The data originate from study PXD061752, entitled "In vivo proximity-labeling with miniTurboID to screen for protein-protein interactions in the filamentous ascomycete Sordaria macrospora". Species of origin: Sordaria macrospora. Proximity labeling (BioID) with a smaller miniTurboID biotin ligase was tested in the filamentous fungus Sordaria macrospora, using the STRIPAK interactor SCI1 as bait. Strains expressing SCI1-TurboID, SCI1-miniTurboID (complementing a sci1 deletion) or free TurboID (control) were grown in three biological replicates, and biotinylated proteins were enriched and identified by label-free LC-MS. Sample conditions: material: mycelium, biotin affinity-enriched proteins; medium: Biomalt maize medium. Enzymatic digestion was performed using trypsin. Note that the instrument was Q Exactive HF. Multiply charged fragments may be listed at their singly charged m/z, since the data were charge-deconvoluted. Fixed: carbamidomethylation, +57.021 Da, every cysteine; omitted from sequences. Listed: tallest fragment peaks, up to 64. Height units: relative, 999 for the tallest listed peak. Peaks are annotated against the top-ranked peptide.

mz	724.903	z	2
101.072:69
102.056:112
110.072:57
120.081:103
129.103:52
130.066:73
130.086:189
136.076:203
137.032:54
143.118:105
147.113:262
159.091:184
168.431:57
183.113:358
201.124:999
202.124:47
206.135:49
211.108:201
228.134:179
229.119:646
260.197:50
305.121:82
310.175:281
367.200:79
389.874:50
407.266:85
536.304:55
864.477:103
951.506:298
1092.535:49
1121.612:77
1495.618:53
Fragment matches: a2 = 201.12 | b2 = 229.12 | y8 = 951.51 | b3-H2O = 310.18 | y1 = 147.11 | b2-H2O = 211.11 | y1-NH3 = 130.09 | int. NI = 228.13 | a1 = 102.06 | imm F = 120.08 | y7 = 864.48 | y3 = 407.27 | b4-H2O = 367.20 | y10 = 1121.61 | y4 = 536.30 | y1-H2O = 129.10 | y2 = 260.20
Leading candidate: EVVGLSTNIEFLK, 99%
Elemental formula: C66H109N15O21
Intensity explained: 72%
Cleavages seen: 8 of 12
Protein match: Uncharacterized protein (SMACR_01282, A0A8S8ZXI4)
Organism: Sordaria macrospora
Order not fixed by the main ion series: E1-V2, G4-L5, T7-I9